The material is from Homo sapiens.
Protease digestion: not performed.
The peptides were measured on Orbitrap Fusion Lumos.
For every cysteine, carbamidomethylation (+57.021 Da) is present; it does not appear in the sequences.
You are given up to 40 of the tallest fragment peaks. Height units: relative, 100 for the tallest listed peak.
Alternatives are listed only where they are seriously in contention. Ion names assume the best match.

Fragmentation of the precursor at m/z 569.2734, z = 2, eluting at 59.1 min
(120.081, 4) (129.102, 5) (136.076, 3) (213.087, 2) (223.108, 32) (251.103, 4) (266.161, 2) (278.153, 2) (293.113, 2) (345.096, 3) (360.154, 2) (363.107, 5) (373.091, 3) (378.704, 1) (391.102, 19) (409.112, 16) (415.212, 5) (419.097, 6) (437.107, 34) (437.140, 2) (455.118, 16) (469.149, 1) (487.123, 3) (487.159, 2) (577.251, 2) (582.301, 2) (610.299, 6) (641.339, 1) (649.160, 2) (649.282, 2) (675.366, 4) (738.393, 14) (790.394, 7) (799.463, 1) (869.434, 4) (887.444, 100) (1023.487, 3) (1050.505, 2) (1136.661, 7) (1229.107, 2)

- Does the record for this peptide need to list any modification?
  Negative.

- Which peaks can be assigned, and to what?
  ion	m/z
F immonium	120.081
Y immonium	136.076
int(PD)	213.087
a2	223.108
b2	251.103
int(HK)	266.161
y2	278.153
int(PDF)	360.154
y3	415.212
int(PDFLH)	610.299
y5	675.366
int(PDFLHK)	738.393
y6	790.394
y7-H2O	869.434
y7	887.444
y8	1050.505

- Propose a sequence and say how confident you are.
  1) SYPDFLHKM: 99%

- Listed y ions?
  y2, y3, y5, y6, y7 and y8.

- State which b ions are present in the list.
  b2.

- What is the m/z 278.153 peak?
  The peak at m/z 278.153 is assigned to y2, which represents the last 2 residues (KM), charge 1+.

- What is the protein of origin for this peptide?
  Zinc finger protein 644 (ZNF644, Q9H582), residues 828 to 836.